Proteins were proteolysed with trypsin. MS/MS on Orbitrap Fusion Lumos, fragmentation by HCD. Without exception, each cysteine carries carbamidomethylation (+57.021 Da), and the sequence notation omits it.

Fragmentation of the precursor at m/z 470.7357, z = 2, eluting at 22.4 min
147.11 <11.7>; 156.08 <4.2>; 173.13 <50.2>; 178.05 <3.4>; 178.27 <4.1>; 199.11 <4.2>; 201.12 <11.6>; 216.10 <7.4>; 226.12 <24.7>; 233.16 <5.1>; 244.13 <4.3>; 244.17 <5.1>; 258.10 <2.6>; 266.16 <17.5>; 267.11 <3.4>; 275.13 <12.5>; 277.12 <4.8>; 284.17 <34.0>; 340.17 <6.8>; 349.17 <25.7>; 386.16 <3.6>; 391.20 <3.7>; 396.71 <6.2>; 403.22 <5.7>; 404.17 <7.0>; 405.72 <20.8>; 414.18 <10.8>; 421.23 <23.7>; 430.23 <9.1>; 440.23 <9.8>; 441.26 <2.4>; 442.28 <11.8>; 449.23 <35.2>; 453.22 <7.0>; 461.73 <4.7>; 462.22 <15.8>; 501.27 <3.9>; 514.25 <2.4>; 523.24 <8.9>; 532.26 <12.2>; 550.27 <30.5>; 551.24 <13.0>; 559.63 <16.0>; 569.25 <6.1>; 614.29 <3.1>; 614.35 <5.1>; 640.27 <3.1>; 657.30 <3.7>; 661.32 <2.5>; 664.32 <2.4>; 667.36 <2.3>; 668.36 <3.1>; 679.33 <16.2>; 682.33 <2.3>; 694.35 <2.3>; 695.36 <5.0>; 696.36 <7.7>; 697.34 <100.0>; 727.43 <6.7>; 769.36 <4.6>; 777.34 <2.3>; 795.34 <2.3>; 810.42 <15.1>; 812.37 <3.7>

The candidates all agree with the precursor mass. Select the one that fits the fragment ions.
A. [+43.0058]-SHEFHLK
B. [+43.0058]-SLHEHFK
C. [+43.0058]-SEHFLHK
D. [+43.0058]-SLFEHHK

Option D: [+43.0058]-SLFEHHK.

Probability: 90%
Ion assignments: 147.11 [y1]; 226.12 [b2-18]; 244.13 [b2]; 266.16 [y2-18]; 267.11 [EH internal]; 275.13 [HH internal]; 277.12 [FE internal]; 284.17 [y2]; 340.17 [y5-18^2+]; 349.17 [y5^2+]; 386.16 [EHH-18 internal]; 391.20 [b3]; 396.71 [y6-18^2+]; 403.22 [y3-18]; 404.17 [EHH internal]; 405.72 [y6^2+]; 414.18 [FEH internal]; 421.23 [y3]; 461.73 [precursor-18^2+]; 462.22 [precursor-17^2+]; 532.26 [y4-18]; 550.27 [y4]; 551.24 [FEHH internal]; 657.30 [b5]; 679.33 [y5-18]; 697.34 [y5]; 810.42 [y6]